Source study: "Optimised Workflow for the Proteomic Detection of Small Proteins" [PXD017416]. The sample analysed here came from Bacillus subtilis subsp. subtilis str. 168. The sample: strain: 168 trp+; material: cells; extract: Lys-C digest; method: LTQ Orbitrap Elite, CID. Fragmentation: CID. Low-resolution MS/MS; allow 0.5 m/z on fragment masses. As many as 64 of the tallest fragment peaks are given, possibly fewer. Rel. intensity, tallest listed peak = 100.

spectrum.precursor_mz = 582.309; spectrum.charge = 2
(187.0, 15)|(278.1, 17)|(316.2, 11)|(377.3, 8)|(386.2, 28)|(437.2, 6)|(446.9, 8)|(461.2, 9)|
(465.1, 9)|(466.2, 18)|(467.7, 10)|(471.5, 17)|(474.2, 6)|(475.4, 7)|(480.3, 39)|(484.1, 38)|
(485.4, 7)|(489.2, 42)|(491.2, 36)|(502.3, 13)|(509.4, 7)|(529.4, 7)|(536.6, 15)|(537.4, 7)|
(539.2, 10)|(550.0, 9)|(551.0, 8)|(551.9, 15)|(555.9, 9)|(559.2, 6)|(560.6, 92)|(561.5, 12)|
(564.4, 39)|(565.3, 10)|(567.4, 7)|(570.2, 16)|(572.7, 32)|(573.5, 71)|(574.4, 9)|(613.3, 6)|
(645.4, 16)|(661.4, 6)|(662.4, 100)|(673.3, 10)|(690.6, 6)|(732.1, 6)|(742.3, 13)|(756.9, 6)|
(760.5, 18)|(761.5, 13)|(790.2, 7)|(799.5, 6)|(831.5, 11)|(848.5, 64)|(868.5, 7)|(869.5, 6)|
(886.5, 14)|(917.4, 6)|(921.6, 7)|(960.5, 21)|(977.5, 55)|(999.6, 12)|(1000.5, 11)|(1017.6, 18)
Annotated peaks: y2 at 278.1, y3 at 377.3, y4 at 491.2, y5 at 662.4, y6 at 761.5, y7 at 848.5, y8 at 977.5, y8++ at 489.2, b2 at 187.0, b3 at 316.2, b5 at 502.3, b6 at 673.3, b8 at 886.5, b9 at 1017.6, b9++ at 509.4, y7-NH3 at 831.5, y8-NH3 at 960.5, b8-H2O at 868.5, b9-H2O at 999.6, y5-NH3 or a6 at 645.4, precursor-H2O++ at 573.5
Putative peptide: SVESVK[Carbamyl]NVMK (highly likely)
Elemental formula: C48H86N14O17S
Monoisotopic mass: 1162.6016 Da
Explained intensity: 48%
Source protein: Malate dehydrogenase (mdh, P49814)